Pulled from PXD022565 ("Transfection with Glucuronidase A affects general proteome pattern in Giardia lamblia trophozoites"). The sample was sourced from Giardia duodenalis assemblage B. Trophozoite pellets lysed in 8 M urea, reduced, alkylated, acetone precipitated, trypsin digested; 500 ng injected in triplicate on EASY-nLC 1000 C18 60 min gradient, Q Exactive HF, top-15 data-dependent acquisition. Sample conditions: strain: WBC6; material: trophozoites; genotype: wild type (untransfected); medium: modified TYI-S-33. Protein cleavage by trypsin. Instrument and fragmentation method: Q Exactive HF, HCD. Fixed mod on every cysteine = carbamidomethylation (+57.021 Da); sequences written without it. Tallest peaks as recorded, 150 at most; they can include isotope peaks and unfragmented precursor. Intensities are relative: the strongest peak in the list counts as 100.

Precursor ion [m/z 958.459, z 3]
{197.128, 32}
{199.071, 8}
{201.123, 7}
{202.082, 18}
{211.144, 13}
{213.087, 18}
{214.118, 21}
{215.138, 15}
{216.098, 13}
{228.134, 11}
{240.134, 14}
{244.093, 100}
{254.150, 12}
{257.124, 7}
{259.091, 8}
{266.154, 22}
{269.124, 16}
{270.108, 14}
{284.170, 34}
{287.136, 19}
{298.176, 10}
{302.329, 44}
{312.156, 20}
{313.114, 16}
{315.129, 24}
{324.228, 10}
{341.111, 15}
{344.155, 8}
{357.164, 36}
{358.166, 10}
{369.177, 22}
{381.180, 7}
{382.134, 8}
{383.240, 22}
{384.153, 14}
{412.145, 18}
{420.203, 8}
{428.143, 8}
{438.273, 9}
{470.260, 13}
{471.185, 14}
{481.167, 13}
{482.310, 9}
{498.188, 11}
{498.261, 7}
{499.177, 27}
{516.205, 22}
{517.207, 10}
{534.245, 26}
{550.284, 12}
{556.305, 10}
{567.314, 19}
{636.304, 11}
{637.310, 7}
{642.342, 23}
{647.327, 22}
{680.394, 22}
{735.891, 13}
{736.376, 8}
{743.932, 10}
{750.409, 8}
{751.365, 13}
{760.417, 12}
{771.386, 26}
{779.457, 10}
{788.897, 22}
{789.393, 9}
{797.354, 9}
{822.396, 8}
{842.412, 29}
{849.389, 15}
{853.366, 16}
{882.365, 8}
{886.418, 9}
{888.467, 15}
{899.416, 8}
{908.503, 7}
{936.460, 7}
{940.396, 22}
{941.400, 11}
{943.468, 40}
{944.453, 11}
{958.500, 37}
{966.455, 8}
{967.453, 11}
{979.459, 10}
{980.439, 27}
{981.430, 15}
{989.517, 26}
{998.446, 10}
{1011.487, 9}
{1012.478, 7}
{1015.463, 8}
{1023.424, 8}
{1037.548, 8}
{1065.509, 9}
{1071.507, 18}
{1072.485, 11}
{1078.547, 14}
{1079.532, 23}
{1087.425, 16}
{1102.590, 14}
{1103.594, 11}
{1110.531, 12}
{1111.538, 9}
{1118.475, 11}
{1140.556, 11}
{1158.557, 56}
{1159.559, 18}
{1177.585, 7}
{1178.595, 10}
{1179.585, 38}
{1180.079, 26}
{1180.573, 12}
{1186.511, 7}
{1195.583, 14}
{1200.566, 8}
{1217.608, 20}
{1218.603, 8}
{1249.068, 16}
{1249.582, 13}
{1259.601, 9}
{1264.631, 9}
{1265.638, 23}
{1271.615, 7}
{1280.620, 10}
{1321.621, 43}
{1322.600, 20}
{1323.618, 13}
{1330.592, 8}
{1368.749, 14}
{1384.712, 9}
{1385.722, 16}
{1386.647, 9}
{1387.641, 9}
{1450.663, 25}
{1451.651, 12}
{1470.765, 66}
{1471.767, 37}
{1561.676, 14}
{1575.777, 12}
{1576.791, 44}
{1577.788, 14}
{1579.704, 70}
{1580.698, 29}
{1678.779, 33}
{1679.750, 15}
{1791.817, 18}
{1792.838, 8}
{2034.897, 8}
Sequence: GDAANSPILNELVEEYSQTAECVVHK 99%
Modifications: only the fixed ones | Elemental formula: C122H193N33O45S | Theoretical neutral mass: 2872.3549 Da | Explained intensity: 38% | Bond coverage: 15 of 25 | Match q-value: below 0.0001 | Residues whose order the peaks leave open: G1-A3, N5-S6, P7-L12, S17-Q18, H25-K26
Marked peaks: a3 at 216.098, b3 at 244.093, AAN internal at 257.124, y2 at 284.170, a4 at 287.136, SPI internal at 298.176, b4 at 315.129, PIL internal at 324.228, AANS internal at 344.155, y3 at 383.240, b5-NH3 at 412.145, PILN internal at 438.273, ILNE internal at 470.260, y4 at 482.310, b6-H2O at 498.188, b6-NH3 at 499.177, b6 at 516.205, b6 13C at 517.207, PILNE internal at 567.314, y5 at 642.342, PILNEL internal at 680.394, y6 at 771.386, b9-NH3 at 822.396, y7 at 842.412, y8 at 943.468, y18-H2O++ at 1065.509, y10-H2O at 1140.556, y10 at 1158.557, y10 13C at 1159.559, b12-H2O at 1177.585, b12-H2O 13C at 1178.595, y20++ at 1179.585, y20++ 13C at 1180.079, y20++ 13C2 at 1180.573, b12 at 1195.583, y22-NH3++ at 1271.615, y11 at 1321.621, y12 at 1450.663, y13-H2O at 1561.676, y13 at 1579.704, y13 13C at 1580.698, y14 at 1678.779